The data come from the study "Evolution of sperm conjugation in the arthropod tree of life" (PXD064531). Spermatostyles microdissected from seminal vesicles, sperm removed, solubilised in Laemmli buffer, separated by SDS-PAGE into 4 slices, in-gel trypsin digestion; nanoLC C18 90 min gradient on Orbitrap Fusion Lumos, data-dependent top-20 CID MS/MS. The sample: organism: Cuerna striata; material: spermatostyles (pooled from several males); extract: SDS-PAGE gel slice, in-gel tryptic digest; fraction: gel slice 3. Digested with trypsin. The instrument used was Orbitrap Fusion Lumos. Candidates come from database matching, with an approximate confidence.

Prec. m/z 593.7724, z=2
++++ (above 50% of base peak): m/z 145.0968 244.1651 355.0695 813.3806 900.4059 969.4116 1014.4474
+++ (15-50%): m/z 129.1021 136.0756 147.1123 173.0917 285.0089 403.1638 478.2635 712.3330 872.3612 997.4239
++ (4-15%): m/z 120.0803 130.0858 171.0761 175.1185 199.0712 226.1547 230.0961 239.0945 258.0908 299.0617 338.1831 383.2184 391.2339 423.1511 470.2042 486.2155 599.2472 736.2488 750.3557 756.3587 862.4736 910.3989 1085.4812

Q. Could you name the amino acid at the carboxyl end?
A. Lysine (K)

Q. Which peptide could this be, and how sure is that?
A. {"TANSGYDSFPK": "firm, 99%"}

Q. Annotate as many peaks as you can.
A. 147.1123 -> y1; 244.1651 -> y2; 391.2339 -> y3; 478.2635 -> y4; 756.3587 -> y6; 813.3806 -> y7; 900.4059 -> y8; 1014.4474 -> y9; 1085.4812 -> y10; 173.0917 -> b2; 129.1021 -> y1-H2O; 130.0858 -> y1-NH3; 226.1547 -> y2-H2O; 997.4239 -> y9-NH3; 145.0968 -> a2; 423.1511 -> int(SGYD); 120.0803 -> F immonium; 136.0756 -> Y immonium
Likely also present: ESPC[+57.0215]LEC[+57.0215]YK (2+, m/z 593.25): 470.2042 -> y3; 599.2472 -> y4; 712.3330 -> y5; 872.3612 -> y6; 969.4116 -> y7